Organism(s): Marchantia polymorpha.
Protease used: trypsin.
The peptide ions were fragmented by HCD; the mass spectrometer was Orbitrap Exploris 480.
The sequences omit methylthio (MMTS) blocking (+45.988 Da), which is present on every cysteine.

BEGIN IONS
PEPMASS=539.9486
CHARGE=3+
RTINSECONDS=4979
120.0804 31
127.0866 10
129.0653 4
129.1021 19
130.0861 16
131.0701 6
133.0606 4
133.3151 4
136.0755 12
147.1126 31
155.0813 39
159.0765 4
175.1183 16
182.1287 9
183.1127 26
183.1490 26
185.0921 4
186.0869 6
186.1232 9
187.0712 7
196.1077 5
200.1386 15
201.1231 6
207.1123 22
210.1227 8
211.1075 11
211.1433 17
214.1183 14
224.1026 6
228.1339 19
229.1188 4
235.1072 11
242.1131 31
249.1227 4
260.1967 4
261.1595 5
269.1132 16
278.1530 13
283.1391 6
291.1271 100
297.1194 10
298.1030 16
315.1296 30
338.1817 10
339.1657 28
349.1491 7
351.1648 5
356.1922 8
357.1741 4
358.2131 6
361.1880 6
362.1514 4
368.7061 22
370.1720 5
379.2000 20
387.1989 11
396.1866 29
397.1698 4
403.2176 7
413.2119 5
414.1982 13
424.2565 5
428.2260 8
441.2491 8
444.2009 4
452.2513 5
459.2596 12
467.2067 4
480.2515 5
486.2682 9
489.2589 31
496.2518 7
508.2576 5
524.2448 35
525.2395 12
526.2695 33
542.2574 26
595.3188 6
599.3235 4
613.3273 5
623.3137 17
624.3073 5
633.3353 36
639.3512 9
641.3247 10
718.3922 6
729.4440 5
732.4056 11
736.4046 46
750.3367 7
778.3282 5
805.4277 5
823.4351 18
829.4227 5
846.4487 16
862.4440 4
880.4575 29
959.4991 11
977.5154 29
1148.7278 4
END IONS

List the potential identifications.
1) QVQGEVPGSPIFTMK, 99%

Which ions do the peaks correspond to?
147.1126 is y1+; 278.1530 is y2+; 379.2000 is y3+; 526.2695 is y4+; 639.3512 is y5+; 736.4046 is y6+; 368.7061 is y6++; 823.4351 is y7+; 880.4575 is y8+; 977.5154 is y9+; 489.2589 is y9++; 228.1339 is b2+; 356.1922 is b3+; 413.2119 is b4+; 542.2574 is b5+; 641.3247 is b6+; 129.1021 is y1-H2O+; 130.0861 is y1-NH3+; 361.1880 is y3-H2O+; 508.2576 is y4-H2O+; 718.3922 is y6-H2O+; 805.4277 is y7-H2O+; 403.2176 is y7-H2O++; 862.4440 is y8-H2O+; 959.4991 is y9-H2O+; 480.2515 is y9-H2O++; 210.1227 is b2-H2O+; 211.1075 is b2-NH3+; 338.1817 is b3-H2O+; 339.1657 is b3-NH3+; 396.1866 is b4-NH3+; 524.2448 is b5-H2O+; 623.3137 is b6-H2O+; 200.1386 is a2+; 613.3273 is a6+; 127.0866 is int. PG-CO; 155.0813 is int. PG; 159.0765 is int. GE-CO; 183.1490 is int. PI-CO; 185.0921 is int. SP; 186.0869 is int. QG; 187.0712 is int. GE; 201.1231 is int. EV-CO; 211.1433 is int. PI; 224.1026 is int. PGS-H2O; 229.1188 is int. EV; 242.1131 is int. PGS; 249.1227 is int. FT; 261.1595 is int. IF; 297.1194 is int. QGE-H2O; 315.1296 is int. QGE; 358.2131 is int. PIF; 414.1982 is int. VQGE; 452.2513 is int. PGSPI; 459.2596 is int. PIFT; 120.0804 is imm F

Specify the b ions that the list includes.
b2, b3, b4, b5 and b6.

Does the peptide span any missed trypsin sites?
Count: 0.

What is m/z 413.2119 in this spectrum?
Ion: b4+. m/z: 413.2119. Corresponds to the first 4 residues (QVQG), charge 1+.